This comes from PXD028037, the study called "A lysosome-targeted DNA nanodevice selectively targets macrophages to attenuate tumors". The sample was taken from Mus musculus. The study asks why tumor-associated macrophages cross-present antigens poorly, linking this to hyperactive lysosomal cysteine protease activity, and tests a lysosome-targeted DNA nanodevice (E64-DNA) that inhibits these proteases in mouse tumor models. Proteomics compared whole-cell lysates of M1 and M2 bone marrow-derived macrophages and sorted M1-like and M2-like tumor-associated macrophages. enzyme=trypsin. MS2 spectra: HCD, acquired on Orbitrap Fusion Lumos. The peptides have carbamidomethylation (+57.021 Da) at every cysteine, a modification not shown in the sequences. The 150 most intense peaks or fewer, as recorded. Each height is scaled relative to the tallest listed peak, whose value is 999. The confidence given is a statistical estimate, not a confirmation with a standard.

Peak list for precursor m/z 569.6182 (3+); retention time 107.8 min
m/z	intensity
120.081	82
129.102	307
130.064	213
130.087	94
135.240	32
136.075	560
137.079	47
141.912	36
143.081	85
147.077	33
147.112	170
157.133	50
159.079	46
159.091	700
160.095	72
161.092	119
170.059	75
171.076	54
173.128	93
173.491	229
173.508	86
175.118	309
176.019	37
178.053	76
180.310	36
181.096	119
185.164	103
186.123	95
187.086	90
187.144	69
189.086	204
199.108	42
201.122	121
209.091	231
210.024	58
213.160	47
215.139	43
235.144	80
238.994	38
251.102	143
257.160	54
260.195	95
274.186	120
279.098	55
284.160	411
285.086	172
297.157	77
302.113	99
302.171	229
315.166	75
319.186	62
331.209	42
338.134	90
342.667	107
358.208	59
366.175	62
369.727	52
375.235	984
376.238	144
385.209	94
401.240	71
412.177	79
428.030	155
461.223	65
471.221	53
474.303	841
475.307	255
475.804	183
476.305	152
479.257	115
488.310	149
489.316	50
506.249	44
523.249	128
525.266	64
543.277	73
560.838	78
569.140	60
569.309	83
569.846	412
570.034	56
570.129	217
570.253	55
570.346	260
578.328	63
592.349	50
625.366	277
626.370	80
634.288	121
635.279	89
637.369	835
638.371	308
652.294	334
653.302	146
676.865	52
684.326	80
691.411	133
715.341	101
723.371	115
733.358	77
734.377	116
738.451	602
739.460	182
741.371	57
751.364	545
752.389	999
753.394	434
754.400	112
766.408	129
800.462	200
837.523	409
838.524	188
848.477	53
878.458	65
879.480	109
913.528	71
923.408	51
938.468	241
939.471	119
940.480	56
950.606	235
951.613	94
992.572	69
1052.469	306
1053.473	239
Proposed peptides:
  EPEGKEVWDYVTVR - confident, 99%
Theoretical neutral mass: 1705.8312 Da
Bond coverage: 7 of 13
From protein: Retinoid-inducible serine carboxypeptidase (Scpep1, Q920A5)
Residues the ladder does not order: E1-V7
Fragment annotation: 136.08 -> imm(Y), 137.08 -> imm(Y) iso1, 159.09 -> imm(W), 160.10 -> imm(W) iso1, 173.13 -> internal-VT-CO, 175.12 -> y1, 186.12 -> internal-GK, 199.11 -> a2, 201.12 -> internal-VT, 209.09 -> b2-H2O, 251.10 -> internal-DY-CO, 257.16 -> y2-NH3, 274.19 -> y2, 279.10 -> internal-DY, 297.16 -> internal-EGK-H2O, 302.11 -> internal-WD, 315.17 -> internal-EGK, 319.19 -> y5²⁺, 338.13 -> b3-H2O, 358.21 -> y3-NH3, 375.24 -> y3, 376.24 -> y3 iso1, 461.22 -> y7-NH3²⁺, 474.30 -> y4, 475.31 -> y4 iso1, 523.25 -> b5-H2O, 637.37 -> y5, 638.37 -> y5 iso1, 652.29 -> b6-H2O, 653.30 -> b6-H2O iso1, 734.38 -> y6-H2O, 751.36 -> b7-H2O, 752.39 -> y6, 753.39 -> y6 iso1, 754.40 -> y6 iso2, 938.47 -> y7, 939.47 -> y7 iso1, 940.48 -> y7 iso2, 1052.47 -> b9-H2O, 1053.47 -> b9-H2O iso1